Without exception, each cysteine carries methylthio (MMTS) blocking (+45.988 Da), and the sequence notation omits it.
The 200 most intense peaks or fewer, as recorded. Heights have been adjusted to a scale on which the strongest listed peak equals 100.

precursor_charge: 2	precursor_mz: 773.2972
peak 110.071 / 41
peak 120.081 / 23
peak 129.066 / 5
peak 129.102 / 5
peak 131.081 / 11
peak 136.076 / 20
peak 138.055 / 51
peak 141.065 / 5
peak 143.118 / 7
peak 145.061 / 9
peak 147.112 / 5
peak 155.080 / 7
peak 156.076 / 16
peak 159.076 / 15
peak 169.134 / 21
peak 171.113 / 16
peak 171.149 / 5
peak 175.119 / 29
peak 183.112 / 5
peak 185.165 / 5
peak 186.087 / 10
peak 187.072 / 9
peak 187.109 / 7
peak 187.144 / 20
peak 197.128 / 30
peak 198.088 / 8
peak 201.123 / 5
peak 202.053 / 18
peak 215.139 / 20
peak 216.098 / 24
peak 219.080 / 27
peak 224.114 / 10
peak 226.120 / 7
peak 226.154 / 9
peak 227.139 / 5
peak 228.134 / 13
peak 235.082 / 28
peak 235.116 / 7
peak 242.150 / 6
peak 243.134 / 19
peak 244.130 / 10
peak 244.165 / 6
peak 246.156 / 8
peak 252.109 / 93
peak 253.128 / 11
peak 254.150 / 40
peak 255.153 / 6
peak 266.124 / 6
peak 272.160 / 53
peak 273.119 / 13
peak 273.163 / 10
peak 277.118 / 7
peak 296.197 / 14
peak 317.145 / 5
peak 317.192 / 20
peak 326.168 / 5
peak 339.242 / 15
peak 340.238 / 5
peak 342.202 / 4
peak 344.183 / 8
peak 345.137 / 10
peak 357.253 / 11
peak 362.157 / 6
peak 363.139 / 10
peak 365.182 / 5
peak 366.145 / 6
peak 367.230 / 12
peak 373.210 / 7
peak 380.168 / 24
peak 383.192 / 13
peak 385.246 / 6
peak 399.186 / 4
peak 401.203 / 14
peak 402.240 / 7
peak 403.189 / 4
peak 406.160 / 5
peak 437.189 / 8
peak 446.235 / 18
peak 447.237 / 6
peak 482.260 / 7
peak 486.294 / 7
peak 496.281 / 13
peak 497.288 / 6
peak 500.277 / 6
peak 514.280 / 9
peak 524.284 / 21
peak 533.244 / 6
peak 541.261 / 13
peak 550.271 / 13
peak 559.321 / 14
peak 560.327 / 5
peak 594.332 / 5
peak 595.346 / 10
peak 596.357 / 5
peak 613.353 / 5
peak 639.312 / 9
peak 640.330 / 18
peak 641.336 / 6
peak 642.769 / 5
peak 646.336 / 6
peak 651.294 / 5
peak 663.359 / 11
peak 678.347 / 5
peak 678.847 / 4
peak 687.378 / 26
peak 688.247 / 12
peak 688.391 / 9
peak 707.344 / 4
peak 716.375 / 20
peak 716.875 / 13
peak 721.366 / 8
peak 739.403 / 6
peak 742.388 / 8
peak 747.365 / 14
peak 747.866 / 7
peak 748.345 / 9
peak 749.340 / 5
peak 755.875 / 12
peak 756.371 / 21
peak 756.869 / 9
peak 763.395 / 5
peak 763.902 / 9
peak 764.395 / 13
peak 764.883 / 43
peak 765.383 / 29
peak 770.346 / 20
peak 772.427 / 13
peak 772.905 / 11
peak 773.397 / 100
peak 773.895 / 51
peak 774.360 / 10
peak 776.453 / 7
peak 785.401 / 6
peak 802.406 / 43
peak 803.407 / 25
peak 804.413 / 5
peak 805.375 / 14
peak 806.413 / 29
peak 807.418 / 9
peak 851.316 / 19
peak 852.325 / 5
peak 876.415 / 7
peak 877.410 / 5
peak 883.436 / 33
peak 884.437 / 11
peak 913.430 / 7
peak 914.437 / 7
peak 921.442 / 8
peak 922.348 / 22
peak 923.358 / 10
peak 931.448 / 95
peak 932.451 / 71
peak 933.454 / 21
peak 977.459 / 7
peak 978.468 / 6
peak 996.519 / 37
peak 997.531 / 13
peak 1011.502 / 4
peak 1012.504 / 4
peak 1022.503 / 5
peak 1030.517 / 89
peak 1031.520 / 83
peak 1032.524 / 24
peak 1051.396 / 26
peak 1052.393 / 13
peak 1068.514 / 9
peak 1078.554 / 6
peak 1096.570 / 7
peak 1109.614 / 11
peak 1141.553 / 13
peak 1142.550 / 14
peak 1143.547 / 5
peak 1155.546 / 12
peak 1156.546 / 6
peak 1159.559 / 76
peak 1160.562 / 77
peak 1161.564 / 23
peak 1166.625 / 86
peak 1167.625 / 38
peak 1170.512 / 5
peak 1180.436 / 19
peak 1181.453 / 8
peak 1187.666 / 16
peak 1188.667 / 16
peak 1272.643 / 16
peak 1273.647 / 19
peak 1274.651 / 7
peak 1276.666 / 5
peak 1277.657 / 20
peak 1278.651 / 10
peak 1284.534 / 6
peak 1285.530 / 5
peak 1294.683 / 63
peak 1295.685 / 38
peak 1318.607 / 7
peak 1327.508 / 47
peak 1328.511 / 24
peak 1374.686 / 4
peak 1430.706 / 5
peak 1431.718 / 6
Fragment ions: 175.12 (y1) | 688.25 (y5) | 851.32 (y6) | 922.35 (y7) | 1051.40 (y8) | 1180.44 (y9) | 1327.51 (y10) | 219.08 (b2) | 366.15 (b3) | 155.08 (b2-CH4SO) | 120.08 (immonium F) | 136.08 (immonium Y) | 852.33 (y6 isotope) | 923.36 (y7 isotope) | 1052.39 (y8 isotope) | 1328.51 (y10 isotope)
Candidate sequences:
* AM[+15.9949]FEEAYSNYCR | 90%
Modifications: oxidation on M2
Monoisotopic mass: 1544.5734 Da
Share of listed intensity explained: 9%
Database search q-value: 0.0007
Protein match: Atypical kinase COQ8A, mitochondrial (Coq8a, Q5BJQ0)
Position in protein: 632-643
Taxon: Rattus norvegicus
Probable co-eluting peptide: NHQGLLLMDTTFR, 2+, precursor 773.40. Ions: 252.11 (b2) | 380.17 (b3) | 437.19 (b4) | 524.28 (y4) | 550.27 (b5) | 639.31 (y5) | 663.36 (b6) | 770.35 (y6) | 883.44 (y7) | 996.52 (y8) | 1022.50 (b9) | 1166.63 (y10) | 1294.68 (y11)

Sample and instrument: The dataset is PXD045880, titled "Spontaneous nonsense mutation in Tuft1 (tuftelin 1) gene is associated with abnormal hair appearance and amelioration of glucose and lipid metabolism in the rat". Organism: Rattus norvegicus. Conditions of this sample: strain: BXH6 recombinant inbred; material: liver; genotype: Tuft1 nonsense mutant. Enzyme: trypsin. Data were collected with HCD fragmentation on Orbitrap Exploris 480.